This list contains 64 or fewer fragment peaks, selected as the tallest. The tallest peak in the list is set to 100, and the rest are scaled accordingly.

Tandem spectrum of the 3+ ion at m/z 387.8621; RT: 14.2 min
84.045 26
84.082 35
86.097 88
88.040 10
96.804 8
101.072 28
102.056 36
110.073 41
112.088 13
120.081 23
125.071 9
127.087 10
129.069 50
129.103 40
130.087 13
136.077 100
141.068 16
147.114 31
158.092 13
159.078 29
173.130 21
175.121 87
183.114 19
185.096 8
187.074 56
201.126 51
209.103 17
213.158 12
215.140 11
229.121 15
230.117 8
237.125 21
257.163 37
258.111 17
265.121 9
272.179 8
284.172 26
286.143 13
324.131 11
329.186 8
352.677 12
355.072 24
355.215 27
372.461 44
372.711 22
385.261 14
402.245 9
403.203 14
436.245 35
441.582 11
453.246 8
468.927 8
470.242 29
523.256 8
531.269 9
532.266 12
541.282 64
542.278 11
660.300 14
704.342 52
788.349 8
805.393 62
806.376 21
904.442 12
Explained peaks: 147.114 y1, 284.172 y2, 355.215 y3, 470.242 y4, 541.282 y5, 704.342 y6, 352.677 y6 2+, 805.393 y7, 403.203 y7 2+, 904.442 y8, 129.069 b2, 258.111 b3, 129.103 y1-H2O, 130.087 y1-NH3, 523.256 y5-H2O, 788.349 y7-NH3, 101.072 a2, 230.117 a3, 286.143 internal-GEV, 84.045 immonium E-H2O, 84.082 immonium K-NH3, 88.040 immonium D, 102.056 immonium E, 110.073 immonium H, 136.077 immonium Y
Proposed peptide: AGEVTYADAHK
ID confidence: confident, 99%
Competing matches: nothing close
PTMs: none; Precursor mass error: +15.7 ppm; Bond coverage: 9 of 10; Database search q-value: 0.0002; Neutral mass: 1160.564 Da; Termini: one end was not made by the enzyme; Residues the ladder does not order: A1-G2

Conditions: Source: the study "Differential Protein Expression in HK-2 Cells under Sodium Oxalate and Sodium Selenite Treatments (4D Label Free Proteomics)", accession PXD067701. The sample was obtained from Homo sapiens. Conditions of this sample: strain: HK-2; material: cells. Digestion: trypsin. These are HCD spectra acquired on Q Exactive.